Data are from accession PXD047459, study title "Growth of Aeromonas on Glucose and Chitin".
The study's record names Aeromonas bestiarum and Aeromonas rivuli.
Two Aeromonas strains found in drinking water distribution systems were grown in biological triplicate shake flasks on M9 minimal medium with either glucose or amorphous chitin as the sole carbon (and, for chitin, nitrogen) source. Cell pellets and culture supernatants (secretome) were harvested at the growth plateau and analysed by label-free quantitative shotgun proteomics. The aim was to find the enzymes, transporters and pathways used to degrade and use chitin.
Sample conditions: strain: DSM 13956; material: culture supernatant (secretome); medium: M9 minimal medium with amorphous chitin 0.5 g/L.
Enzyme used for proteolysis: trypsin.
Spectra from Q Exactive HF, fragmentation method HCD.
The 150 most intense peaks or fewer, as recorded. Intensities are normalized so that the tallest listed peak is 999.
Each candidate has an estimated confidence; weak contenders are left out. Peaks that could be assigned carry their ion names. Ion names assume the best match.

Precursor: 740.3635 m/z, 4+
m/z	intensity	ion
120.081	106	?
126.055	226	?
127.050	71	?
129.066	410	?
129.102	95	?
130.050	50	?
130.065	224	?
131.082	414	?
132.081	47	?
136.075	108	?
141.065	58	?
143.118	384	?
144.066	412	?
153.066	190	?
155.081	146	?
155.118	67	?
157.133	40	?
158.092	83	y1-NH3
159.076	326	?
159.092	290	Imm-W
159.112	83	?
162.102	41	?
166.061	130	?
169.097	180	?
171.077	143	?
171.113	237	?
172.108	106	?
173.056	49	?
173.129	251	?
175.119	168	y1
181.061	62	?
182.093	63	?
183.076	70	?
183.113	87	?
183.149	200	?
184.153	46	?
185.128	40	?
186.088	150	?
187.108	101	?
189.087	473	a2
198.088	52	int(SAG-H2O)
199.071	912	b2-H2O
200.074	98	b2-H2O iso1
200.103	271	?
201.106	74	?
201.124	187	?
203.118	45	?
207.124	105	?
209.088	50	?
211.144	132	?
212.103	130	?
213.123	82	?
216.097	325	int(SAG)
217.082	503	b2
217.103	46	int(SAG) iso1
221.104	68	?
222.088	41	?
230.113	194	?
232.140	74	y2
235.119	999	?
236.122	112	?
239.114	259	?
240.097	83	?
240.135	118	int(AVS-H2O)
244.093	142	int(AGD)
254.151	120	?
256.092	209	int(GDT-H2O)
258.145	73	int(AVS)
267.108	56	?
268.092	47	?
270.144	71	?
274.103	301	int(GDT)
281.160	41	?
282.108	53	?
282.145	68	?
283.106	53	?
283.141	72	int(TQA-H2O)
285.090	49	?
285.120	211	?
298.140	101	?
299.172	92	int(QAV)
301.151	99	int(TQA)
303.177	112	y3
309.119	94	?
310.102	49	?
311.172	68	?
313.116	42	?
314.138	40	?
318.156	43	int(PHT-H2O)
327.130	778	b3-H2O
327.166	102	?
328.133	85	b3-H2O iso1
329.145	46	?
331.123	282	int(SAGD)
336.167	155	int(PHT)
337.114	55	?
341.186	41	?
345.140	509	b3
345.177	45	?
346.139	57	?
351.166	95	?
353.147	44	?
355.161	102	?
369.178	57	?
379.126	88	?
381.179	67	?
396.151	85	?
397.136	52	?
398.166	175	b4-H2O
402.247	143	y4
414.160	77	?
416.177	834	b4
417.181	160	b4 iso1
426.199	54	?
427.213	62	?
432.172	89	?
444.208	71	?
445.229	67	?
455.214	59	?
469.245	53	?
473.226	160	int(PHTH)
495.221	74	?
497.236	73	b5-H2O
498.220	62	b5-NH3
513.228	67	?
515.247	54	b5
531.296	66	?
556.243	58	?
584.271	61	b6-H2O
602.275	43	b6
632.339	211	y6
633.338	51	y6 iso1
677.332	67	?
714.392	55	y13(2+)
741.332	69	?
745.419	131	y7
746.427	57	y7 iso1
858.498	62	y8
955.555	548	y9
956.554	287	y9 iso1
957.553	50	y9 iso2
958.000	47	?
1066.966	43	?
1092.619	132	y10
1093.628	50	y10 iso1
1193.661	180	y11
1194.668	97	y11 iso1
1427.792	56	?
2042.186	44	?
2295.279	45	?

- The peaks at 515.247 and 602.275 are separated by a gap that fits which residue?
  The gap equals 87.028 and corresponds to serine (S), which has a residue mass of 87.032.

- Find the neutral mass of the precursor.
  Multiplying (m/z − 1.00728) by 4 gives a neutral mass of 2957.425 Da.

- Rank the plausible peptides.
  DTQAVSAGDTVANWDPHTHPIITEVAGR, 0.99

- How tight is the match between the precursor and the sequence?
  Taking 740.3640 as the calculated m/z, the error equals -0.6 ppm.